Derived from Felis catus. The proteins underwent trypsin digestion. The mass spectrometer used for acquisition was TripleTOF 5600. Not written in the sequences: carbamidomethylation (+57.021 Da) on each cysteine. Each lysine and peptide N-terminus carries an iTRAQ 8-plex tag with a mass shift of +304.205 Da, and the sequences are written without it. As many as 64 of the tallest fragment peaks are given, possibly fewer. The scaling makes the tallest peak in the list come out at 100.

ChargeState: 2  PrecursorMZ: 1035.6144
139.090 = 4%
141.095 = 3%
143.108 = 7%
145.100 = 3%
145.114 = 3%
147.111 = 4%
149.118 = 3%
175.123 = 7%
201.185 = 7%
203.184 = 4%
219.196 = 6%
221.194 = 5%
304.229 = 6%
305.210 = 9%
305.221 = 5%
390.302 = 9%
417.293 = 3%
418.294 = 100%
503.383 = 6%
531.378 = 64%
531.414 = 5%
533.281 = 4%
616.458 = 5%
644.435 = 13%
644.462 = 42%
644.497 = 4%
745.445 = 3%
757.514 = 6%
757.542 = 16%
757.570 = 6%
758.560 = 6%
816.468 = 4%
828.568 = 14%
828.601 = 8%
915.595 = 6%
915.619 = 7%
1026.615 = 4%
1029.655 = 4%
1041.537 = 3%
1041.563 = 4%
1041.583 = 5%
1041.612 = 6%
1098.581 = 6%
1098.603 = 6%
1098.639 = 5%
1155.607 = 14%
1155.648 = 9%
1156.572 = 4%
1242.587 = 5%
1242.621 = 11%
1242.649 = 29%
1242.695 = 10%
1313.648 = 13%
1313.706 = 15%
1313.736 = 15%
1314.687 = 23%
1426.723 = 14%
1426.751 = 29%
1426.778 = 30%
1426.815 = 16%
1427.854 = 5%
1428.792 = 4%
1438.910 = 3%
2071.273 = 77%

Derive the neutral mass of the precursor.
Multiplying (m/z − 1.00728) by 2 gives a neutral mass of 2069.214 Da.

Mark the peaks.
533.281: y4, 745.445: y6, 816.468: y7, 1041.583: y9, 1098.603: y10, 1155.648: y11, 1242.649: y12, 1313.706: y13, 1426.778: y14, 418.294: b1, 531.378: b2, 644.462: b3, 757.542: b4, 828.601: b5, 915.619: b6, 1029.655: b8, 1438.910: b12, 390.302: a1, 503.383: a2, 616.458: a3, 1026.615: precursor-H2O++, 305.210: tag ion

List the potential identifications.
LIILASGGPQALVNIMR (near certain, 99%)

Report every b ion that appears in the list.
b1, b2, b3, b4, b5, b6, b8 and b12.